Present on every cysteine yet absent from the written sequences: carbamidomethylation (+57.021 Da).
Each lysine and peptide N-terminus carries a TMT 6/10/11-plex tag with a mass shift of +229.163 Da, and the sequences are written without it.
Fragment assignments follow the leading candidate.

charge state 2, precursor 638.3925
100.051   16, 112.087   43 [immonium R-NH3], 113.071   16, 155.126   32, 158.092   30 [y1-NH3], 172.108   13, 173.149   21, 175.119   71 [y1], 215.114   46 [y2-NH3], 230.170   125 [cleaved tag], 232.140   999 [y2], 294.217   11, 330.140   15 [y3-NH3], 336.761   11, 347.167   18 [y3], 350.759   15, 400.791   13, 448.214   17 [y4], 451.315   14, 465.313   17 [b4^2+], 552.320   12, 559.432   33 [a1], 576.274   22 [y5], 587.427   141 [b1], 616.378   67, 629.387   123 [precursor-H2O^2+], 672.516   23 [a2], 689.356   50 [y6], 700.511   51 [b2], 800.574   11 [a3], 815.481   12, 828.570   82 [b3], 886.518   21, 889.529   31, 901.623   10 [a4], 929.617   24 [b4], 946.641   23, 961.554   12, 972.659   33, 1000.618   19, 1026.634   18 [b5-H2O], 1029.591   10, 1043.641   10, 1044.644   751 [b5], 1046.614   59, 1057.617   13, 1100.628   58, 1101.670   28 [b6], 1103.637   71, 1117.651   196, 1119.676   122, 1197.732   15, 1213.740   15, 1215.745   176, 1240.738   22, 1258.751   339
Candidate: KIQTDGR
P(correct): 0.99
Modified residues: only the fixed ones | Elemental formula: C49[13C]8H100N14[15N]2O16 | Theoretical neutral mass: 1274.7712 Da | Error: -0.6 ppm | Matched intensity: 65% | Cleavages seen: 6 of 6 | Protein's organism: Staphylococcus aureus | Observed mass: 1274.770 Da | Order not shown by the fragments: none

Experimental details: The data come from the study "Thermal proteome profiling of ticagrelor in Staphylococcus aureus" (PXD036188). The sample was prepared from Staphylococcus aureus. Sample details: tmt mix: ticagrelor doses and temperatures (2D thermal proteome profiling). The protein sample was treated with trypsin for digestion. Measurements were performed with Q Exactive as the instrument.